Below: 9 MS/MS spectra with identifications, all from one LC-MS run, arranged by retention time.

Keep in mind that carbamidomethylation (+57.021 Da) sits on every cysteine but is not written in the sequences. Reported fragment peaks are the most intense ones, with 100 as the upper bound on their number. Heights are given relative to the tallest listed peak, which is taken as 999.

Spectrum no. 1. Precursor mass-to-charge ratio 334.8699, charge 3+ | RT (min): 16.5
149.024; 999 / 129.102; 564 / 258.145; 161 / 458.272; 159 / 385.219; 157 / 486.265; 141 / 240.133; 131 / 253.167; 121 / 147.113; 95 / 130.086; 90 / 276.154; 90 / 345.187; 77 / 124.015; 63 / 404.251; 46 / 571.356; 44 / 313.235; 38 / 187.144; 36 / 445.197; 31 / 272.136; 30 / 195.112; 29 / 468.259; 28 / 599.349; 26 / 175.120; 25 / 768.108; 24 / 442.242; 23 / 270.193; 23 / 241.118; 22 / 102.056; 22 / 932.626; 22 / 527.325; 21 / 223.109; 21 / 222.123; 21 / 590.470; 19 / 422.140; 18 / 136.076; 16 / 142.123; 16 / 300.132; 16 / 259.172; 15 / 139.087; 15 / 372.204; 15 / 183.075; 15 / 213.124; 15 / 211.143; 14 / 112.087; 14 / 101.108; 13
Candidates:
- IRDTLKEK: 0.99
Fragment annotation: 101.108 = imm(K) | 102.056 = imm(E) | 112.087 = imm(R-NH3) | 129.102 = y1-H2O | 130.086 = y1-NH3 | 147.113 = y1 | 253.167 = b2-NH3 | 258.145 = y2-H2O | 259.172 = y4^2 | 270.193 = b2 | 276.154 = y2 | 385.219 = b3 | 404.251 = y3 | 458.272 = a4 | 468.259 = b4-H2O | 486.265 = b4 | 571.356 = a5 | 599.349 = b5

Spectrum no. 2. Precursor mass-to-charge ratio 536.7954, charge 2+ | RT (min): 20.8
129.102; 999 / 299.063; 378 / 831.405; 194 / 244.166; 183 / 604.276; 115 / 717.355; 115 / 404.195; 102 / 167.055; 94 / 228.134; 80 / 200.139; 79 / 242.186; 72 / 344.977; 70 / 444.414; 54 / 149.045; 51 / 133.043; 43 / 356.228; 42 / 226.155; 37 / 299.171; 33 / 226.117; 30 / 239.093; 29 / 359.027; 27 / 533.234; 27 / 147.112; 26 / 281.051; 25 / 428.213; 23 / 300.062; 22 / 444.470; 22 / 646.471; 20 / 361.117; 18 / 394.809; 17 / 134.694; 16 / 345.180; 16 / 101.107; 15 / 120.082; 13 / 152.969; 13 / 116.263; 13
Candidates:
- IKNIAECPK: 0.99
Fragment annotation: 101.107 = imm(K) | 129.102 = y1-H2O | 133.043 = imm(C(cam)) | 147.112 = y1 | 226.155 = b4-H2O^2 | 242.186 = b2 | 244.166 = y2 | 299.171 = internal NIA | 356.228 = b3 | 361.117 = internal AEC | 404.195 = y3 | 428.213 = internal NIAE | 533.234 = y4 | 604.276 = y5 | 717.355 = y6 | 831.405 = y7

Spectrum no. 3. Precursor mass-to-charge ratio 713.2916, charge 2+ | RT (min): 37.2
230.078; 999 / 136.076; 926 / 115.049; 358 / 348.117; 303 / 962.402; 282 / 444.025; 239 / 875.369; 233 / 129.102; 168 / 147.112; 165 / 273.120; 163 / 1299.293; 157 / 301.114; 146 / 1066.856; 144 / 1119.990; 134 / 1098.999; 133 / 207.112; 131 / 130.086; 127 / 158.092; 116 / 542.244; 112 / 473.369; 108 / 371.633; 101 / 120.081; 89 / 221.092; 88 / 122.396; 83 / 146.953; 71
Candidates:
- GGDAYSGYNCSFK: 0.99
Fragment annotation: 115.049 = b2 | 120.081 = imm(F) | 129.102 = y1-H2O | 130.086 = y1-NH3 | 136.076 = imm(Y) | 147.112 = y1 | 221.092 = internal GY | 230.078 = b3 | 273.120 = a4 | 301.114 = b4 | 875.369 = y7 | 962.402 = y8

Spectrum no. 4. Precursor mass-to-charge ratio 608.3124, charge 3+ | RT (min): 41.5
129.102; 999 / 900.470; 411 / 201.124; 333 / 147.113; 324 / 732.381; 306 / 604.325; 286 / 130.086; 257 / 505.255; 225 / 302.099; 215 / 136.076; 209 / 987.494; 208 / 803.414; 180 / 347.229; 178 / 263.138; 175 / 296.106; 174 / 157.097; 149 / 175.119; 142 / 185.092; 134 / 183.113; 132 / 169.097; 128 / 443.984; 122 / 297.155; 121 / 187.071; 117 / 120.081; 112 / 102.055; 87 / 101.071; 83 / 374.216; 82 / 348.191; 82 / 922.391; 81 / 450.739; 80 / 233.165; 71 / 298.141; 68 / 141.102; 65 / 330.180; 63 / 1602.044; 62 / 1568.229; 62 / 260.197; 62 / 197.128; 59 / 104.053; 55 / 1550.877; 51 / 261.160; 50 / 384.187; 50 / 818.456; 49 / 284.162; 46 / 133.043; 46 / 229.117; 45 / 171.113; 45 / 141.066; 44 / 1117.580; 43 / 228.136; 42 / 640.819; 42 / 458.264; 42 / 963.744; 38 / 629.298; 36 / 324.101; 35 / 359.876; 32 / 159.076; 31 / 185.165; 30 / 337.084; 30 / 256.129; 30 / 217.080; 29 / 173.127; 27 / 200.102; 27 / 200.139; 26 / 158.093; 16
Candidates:
- ADDLKYSDEGVRDVLK: 0.90
Fragment annotation: 102.055 = imm(E) | 129.102 = y1-H2O | 130.086 = y1-NH3 | 136.076 = imm(Y) | 147.113 = y1 | 159.076 = a2 | 187.071 = b2 | 260.197 = y2 | 263.138 = b5-H2O^2 | 302.099 = b3 | 458.264 = y8^2 | 640.819 = y11^2 | 1117.580 = y10

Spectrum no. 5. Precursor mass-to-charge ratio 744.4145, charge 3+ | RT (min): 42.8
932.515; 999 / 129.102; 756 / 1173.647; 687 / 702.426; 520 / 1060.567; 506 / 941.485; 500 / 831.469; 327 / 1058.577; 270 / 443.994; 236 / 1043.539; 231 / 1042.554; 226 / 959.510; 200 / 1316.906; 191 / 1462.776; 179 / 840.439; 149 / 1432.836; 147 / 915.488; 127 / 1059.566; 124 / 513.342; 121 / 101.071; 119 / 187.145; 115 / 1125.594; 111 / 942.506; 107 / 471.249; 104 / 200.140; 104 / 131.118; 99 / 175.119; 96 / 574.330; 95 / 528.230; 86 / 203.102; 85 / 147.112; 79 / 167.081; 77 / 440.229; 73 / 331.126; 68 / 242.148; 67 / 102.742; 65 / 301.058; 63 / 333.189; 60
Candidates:
- KATIVDETTVLQTENTAIRK: 0.90
Fragment annotation: 101.071 = imm(Q) | 129.102 = y1-H2O | 147.112 = y1 | 200.140 = b2 | 203.102 = internal TT | 242.148 = internal LQ | 471.249 = b9-H2O^2 | 513.342 = b5 | 702.426 = y6 | 831.469 = y7 | 840.439 = b8-H2O | 915.488 = y8-NH3 | 932.515 = y8 | 941.485 = b9-H2O | 959.510 = b9 | 1042.554 = y9-H2O | 1043.539 = y9-NH3 | 1058.577 = b10 | 1060.567 = y9 | 1173.647 = y10

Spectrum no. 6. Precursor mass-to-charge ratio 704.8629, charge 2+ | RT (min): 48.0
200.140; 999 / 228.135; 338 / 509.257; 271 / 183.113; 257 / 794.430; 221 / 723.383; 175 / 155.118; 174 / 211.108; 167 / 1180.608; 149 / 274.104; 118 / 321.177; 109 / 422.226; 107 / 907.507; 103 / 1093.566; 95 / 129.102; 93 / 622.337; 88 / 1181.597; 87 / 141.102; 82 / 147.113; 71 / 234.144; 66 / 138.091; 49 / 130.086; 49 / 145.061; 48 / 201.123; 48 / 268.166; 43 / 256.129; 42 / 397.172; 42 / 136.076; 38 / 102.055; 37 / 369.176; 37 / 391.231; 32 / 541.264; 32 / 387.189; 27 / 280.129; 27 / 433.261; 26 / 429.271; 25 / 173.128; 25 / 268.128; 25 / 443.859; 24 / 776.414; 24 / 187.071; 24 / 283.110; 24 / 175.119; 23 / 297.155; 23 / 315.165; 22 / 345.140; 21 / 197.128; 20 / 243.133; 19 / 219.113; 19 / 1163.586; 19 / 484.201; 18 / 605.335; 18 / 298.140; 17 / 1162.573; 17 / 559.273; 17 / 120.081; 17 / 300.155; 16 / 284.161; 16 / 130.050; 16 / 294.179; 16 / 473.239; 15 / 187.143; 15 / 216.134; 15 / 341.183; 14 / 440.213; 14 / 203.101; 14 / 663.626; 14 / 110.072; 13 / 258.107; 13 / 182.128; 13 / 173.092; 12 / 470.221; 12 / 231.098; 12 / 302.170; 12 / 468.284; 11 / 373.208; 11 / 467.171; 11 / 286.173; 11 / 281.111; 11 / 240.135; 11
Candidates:
- SLSAEIEGLSTSSK: 0.99
Fragment annotation: 102.055 = imm(E) | 129.102 = y1-H2O | 130.086 = y1-NH3 | 147.113 = y1 | 173.128 = a2 | 183.113 = b2-H2O | 201.123 = b2 | 216.134 = y2-H2O | 234.144 = y2 | 284.161 = internal LST-H2O | 300.155 = internal IEG | 302.170 = internal LST | 321.177 = y3 | 341.183 = b4-H2O | 387.189 = internal EGLS | 422.226 = y4 | 470.221 = b5-H2O | 509.257 = y5 | 622.337 = y6

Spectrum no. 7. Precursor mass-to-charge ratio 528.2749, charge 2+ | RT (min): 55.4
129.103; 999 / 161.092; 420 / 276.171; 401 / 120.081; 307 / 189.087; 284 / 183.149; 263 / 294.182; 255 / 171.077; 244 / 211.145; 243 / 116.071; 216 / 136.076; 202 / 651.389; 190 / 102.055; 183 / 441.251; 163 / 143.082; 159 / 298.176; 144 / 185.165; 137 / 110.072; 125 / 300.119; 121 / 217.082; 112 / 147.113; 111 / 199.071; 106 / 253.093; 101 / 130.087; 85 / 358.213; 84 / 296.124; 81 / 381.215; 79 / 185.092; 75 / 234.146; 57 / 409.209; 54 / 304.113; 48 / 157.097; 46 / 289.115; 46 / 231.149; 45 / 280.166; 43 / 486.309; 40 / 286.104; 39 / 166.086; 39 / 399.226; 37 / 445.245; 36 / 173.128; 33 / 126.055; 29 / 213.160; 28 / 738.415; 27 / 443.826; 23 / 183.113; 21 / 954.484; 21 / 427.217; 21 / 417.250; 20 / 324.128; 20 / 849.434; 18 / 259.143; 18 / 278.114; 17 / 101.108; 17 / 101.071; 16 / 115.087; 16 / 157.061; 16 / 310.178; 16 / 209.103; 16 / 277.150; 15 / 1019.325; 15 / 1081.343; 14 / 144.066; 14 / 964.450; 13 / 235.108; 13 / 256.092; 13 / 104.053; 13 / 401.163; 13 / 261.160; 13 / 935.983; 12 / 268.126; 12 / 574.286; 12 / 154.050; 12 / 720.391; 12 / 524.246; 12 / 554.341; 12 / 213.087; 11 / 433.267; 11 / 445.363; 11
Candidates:
- TSESPIFKF: 0.99
Fragment annotation: 101.108 = imm(K) | 102.055 = imm(E) | 120.081 = imm(F) | 161.092 = a2 | 166.086 = y1 | 171.077 = b2-H2O | 189.087 = b2 | 276.171 = y2-H2O | 277.150 = y2-NH3 | 280.166 = internal SPI-H2O | 286.104 = internal SES-H2O | 294.182 = y2 | 298.176 = internal SPI | 300.119 = b3-H2O | 304.113 = internal SES | 358.213 = internal PIF | 427.217 = internal ESPI | 441.251 = y3 | 445.245 = internal SPIF | 486.309 = internal PIFK | 554.341 = y4 | 651.389 = y5 | 738.415 = y6 | 954.484 = y8

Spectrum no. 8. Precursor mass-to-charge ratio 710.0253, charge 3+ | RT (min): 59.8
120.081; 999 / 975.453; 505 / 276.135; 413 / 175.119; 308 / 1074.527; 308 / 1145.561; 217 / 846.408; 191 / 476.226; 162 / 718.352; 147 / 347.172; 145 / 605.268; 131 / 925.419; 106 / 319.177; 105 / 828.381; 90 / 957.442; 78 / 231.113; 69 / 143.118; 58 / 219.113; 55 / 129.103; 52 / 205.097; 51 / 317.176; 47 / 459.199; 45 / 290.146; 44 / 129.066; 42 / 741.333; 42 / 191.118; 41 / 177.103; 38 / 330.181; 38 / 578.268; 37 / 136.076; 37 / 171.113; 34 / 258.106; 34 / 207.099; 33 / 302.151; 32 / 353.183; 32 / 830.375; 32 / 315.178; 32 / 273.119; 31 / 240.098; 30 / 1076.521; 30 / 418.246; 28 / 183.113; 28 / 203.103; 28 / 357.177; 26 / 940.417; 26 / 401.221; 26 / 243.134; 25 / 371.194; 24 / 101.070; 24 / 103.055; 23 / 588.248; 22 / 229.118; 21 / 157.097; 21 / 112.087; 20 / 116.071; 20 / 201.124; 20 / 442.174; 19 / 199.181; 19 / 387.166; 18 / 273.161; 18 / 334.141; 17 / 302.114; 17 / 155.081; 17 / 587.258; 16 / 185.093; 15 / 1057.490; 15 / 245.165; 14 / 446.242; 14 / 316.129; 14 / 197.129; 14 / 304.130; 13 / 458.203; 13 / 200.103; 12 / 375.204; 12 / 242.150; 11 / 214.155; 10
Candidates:
- AKEIVVVFEGMPSYGGMTGR: 0.90
Fragment annotation: 112.087 = imm(R-NH3) | 120.081 = imm(F) | 136.076 = imm(Y) | 175.119 = y1 | 183.113 = b2-NH3 | 315.178 = y3-H2O | 316.129 = internal FEG-H2O | 334.141 = internal FEG | 578.268 = y6 | 741.333 = y7 | 925.419 = y9
Likely also present: AGFAVEQLEWDR, charge 2, m/z 710.85; its peaks: 129.066 = b2 | 276.135 = b3 | 290.146 = y2 | 347.172 = b4 | 446.242 = b5 | 476.226 = y3 | 605.268 = y4 | 718.352 = y5 | 846.408 = y6 | 975.453 = y7 | 1074.527 = y8 | 1145.561 = y9

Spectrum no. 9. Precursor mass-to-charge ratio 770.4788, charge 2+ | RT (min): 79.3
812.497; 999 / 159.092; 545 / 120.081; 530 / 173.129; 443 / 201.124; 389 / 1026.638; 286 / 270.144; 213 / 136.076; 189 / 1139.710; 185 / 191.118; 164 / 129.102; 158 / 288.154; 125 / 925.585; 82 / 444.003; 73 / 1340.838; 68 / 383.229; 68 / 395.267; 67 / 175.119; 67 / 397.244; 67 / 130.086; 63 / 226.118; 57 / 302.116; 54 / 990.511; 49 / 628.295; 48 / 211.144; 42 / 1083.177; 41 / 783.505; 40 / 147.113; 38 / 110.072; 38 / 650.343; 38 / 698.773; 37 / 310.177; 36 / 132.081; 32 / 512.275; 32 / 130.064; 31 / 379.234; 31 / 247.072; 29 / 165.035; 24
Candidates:
- TVSILTIPLLAVSGR: 0.99
Fragment annotation: 173.129 = a2 | 175.119 = y1 | 201.124 = b2 | 211.144 = internal IP | 270.144 = b3-H2O | 288.154 = b3 | 383.229 = b4-H2O | 395.267 = internal PLLA | 812.497 = y8 | 925.585 = y9 | 1026.638 = y10 | 1139.710 = y11

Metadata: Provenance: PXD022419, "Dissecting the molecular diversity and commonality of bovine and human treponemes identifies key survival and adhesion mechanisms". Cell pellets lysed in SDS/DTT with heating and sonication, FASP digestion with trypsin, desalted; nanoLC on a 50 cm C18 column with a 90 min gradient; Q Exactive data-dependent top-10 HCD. Experimental condition: material: cell pellet. Proteolysis was carried out with trypsin. Which instrument? Q Exactive.